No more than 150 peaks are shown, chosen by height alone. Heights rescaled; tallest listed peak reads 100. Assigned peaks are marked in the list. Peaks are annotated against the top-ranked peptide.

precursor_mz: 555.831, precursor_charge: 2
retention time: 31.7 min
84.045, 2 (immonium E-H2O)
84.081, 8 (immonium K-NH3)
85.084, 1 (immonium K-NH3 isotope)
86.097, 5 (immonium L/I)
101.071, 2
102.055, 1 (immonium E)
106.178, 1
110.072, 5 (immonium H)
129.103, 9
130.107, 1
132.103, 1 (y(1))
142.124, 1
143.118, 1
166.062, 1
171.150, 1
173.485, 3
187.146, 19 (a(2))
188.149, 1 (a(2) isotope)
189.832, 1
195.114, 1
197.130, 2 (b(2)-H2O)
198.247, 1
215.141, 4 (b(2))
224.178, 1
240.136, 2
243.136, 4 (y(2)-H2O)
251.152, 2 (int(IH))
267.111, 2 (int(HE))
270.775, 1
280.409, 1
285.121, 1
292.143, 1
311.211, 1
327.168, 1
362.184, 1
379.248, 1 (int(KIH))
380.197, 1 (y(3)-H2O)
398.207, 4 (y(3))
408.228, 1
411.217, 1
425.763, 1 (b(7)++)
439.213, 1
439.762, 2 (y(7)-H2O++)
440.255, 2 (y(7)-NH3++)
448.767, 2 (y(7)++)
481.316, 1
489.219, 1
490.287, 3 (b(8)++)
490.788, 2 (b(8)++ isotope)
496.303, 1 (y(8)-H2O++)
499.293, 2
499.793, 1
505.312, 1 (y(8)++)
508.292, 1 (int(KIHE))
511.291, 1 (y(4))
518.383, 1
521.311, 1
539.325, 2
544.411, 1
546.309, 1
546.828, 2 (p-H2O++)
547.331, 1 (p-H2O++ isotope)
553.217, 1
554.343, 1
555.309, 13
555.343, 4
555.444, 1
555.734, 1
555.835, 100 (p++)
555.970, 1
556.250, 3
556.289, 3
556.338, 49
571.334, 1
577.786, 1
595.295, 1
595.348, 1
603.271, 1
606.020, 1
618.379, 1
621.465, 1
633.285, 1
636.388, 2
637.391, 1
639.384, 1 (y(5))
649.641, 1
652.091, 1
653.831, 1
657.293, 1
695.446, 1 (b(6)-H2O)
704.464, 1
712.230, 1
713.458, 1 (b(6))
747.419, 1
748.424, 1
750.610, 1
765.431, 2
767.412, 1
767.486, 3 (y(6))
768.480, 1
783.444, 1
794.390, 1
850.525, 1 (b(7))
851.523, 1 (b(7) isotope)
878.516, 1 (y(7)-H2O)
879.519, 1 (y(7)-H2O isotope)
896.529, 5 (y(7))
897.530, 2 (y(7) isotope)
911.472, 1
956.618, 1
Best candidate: TLEKKIHEL, probability 0.99
Modified residues: none
Chemical formula: C50H87N13O15
Calculated monoisotopic mass: 1109.6445 Da
Intensity explained: 59%
Bond coverage: 8 of 8
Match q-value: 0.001

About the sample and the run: The sample was sourced from Homo sapiens. Conditions of this sample: run type: fraction series; strain: SK-N-MC expressing HLA-A*02:01; material: cells; health: Ewing sarcoma; treatment: interferon gamma; dose: 100 IU/mL; time: 24 h; extract: HLA class I peptides (bb7.2 immunoprecipitation); fraction: 6. Undigested sample; no protease applied. Tandem mass spectra were obtained on Orbitrap Fusion by means of HCD fragmentation.